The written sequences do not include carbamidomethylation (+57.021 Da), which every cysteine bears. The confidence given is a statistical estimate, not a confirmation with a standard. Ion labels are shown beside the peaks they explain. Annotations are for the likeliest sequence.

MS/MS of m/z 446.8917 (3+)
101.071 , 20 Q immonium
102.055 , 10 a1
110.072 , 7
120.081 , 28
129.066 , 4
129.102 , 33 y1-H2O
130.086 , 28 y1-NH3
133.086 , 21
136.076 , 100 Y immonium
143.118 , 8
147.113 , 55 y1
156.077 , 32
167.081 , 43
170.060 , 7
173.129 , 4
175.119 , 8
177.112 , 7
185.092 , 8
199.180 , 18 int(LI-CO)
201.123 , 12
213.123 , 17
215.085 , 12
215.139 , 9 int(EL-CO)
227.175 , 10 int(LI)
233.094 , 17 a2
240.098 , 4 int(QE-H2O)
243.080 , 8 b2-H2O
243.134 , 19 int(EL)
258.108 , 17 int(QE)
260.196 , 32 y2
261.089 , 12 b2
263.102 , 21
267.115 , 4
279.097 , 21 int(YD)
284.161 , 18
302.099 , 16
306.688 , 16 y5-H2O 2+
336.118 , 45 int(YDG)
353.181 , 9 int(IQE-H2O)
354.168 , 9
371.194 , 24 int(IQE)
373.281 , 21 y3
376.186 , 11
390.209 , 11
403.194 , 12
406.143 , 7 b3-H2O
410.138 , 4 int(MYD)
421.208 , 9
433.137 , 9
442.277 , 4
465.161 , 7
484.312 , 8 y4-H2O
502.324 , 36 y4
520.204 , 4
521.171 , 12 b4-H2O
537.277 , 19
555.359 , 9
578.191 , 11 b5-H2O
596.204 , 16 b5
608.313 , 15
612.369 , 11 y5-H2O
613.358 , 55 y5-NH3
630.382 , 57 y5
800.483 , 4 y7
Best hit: EMYDGIQELIK (confidence 0.99)
Molecular formula: C59H95N13O20S; Theoretical neutral mass: 1337.6537 Da; Error: -0.3 ppm; Matched intensity: 65%; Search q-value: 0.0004; Species: Psylliodes chrysocephalus; Observed mass: 1337.653 Da; Order not shown by the fragments: E1-M2, Y3-D4

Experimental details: Sampled organism(s): Psylliodes chrysocephalus. Sample details: material: whole body, adult females (pool of 4). Digestion enzyme: trypsin. The peptide ions were fragmented by HCD; the mass spectrometer was Q Exactive.